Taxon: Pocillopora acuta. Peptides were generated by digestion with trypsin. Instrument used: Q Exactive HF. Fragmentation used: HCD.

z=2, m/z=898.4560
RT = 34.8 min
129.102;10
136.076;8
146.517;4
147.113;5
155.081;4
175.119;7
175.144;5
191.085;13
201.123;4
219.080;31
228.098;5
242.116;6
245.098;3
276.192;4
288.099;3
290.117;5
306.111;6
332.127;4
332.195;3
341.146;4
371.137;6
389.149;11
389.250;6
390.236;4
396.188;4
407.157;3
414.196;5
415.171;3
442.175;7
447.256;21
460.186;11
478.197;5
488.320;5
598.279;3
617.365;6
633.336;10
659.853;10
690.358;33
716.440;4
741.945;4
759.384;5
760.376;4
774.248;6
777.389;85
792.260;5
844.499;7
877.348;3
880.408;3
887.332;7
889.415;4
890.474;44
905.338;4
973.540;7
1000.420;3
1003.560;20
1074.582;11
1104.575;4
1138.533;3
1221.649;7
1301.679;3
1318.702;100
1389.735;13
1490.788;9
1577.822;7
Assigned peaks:
- y1, 175.119
- y3, 389.250
- y4, 488.320
- y5, 617.365
- y6, 716.440
- y7, 844.499
- y8, 973.540
- y9, 1074.582
- y10, 1221.649
- y11, 1318.702
- y11^2, 659.853
- y12, 1389.735
- y13, 1490.788
- y14, 1577.822
- b2, 219.080
- b3, 306.111
- b4, 407.157
- b5, 478.197
- y11-NH3, 1301.679
- b2-CH4SO, 155.081
- b3-CH4SO, 242.116
- b3-H2O, 288.099
- b4-H2O, 389.149
- b5-CH4SO, 414.196
- b5-H2O, 460.186
- a2, 191.085
- internal-VT, 201.123
Match: M[Oxidation]ASTAPFTEQVEVTLR
Est. probability: 90%
PTMs: oxidation on M1
Theoretical neutral mass: 1794.8822 Da
Precursor mass error: +8.5 ppm
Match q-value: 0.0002
Precursor neutral mass: 1794.897 Da
Order taken from the database: M1-A2, T14-L15